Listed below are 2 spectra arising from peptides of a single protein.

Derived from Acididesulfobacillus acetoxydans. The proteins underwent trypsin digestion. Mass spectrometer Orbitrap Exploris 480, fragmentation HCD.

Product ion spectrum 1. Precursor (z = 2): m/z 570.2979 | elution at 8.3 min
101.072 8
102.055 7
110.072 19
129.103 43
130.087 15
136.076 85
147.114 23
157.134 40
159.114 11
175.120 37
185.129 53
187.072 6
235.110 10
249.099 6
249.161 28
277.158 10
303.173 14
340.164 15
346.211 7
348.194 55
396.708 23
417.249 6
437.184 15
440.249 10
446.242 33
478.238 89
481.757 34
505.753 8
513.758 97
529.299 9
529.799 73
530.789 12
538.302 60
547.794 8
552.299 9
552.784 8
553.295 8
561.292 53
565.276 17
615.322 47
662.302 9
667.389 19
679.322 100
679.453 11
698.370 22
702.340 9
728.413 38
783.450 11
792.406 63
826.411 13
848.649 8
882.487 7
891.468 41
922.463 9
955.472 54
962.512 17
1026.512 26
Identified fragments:
ion	m/z
y1 +R	175.120
y3 +M(ox)D	437.184
y4 +K	565.276
y5 +N	679.322
y5^2	340.164
y6 +I	792.406
y6^2	396.708
y7 +Y	955.472
y7^2	478.238
y8 +A	1026.512
y8^2	513.758
b2 +IA	185.129
b3 +Y	348.194
y5-64	615.322
y5-17	662.302
y6-64	728.413
y7-64	891.468
y7-64^2	446.242
y8-64	962.512
y8-64^2	481.757
a2	157.134
prec-64^2	538.302
prec-18^2	561.292
internal AY	235.110
internal YI-28	249.161
internal YI	277.158
imm. Y	136.076
Candidates:
* IAYINKM(ox)DR, probability 0.99
Looks chimeric with: EGASQHLAAGAK, charge 2, m/z 570.30; its peaks: y1 147.114, b2 187.072, y4 346.211, y5 417.249, y7 667.389, y9 882.487

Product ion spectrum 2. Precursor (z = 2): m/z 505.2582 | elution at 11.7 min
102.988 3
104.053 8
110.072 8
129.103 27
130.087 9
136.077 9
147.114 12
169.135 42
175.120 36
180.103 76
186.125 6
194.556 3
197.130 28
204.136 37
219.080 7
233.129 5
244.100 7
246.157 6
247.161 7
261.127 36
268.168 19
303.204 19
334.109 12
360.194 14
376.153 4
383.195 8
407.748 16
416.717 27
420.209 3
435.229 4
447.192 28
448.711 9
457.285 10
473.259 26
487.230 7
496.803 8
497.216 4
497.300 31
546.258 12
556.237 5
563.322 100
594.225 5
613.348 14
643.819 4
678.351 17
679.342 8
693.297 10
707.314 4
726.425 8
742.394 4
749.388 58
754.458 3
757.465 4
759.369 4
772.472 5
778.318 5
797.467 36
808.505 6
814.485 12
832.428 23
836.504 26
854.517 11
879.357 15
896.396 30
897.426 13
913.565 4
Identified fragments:
ion	m/z
y1 +K	147.114
y2 +G	204.136
y3 +V	303.204
y5 +PY	563.322
y6 +D	678.351
y7 +A	749.388
y8^2 +M(ox)	448.711
b2 +IM(ox)	261.127
b4 +AD	447.192
b6 +PY	707.314
y1-18	129.103
y1-17	130.087
y2-18	186.125
y8-64	832.428
y8-64^2	416.717
b2-64	197.130
b3-64	268.168
b4-64	383.195
prec-64^2	473.259
internal M(ox)AD	334.109
internal PYV	360.194
internal DPY	376.153
imm. M	104.053
imm. Y	136.077
Candidates:
* IM(ox)ADPYVGK, probability 0.99

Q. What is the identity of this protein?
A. Elongation factor G (fusA, A0A8S0W1Y7).

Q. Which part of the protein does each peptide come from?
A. IAYINKMDR (131-139), IMADPYVGK (315-323).

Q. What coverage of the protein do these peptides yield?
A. Coverage by residue: 18 of 692 (3%).